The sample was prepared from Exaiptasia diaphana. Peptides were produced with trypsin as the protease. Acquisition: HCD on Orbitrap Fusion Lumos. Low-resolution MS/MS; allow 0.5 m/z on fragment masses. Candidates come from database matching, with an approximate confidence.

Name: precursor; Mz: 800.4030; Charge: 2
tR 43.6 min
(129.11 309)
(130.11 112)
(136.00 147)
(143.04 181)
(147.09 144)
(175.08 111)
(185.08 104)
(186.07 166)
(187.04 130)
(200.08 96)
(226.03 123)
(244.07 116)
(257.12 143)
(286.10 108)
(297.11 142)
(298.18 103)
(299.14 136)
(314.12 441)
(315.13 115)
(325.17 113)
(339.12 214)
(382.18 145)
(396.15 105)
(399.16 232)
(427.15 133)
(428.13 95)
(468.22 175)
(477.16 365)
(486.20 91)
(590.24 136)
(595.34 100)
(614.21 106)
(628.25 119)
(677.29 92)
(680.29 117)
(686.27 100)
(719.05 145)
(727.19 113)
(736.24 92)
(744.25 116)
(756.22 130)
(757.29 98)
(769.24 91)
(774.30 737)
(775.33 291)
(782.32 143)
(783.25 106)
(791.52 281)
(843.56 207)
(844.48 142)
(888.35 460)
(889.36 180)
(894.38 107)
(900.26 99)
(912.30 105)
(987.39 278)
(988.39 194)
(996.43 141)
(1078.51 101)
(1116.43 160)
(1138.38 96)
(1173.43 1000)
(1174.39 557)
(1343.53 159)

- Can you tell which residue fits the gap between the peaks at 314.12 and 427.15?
  Observed 113.03, residue mass 113.08, matched to leucine or isoleucine (L/I).

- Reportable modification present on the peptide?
  No.

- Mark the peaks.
  147.09: y1 +K
477.16: y4 +SQD
590.24: y5 +L
677.29: y6 +S
774.30: y7 +P
888.35: y8 +N
987.39: y9 +V
1116.43: y10 +E
1173.43: y11 +G
1343.53: y13 +GI
736.24: y14^2+ +Q
257.12: b3 +GAQ
314.12: b4 +G
427.15: b5 +I
244.07: y2-18
756.22: y7-18
297.11: b4-17
595.34: b7-18
286.10: a4
399.16: a5
129.11: b2 or y1-18
791.52: prec-18^2+
775.33: y7 M+1
889.36: y8 M+1
988.39: y9 M+1
1174.39: y11 M+1

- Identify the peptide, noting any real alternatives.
  GAQGIGEVNPSLSQDK
Estimated confidence: near certain
Alternative assignments: none

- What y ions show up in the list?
  y1, y4, y5, y6, y7, y8, y9, y10, y11, y13 and y14.

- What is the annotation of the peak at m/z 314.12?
  The signal at m/z 314.12 corresponds to b4, namely the first 4 residues (GAQG), charge 1+.

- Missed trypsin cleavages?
  Missed sites: 0.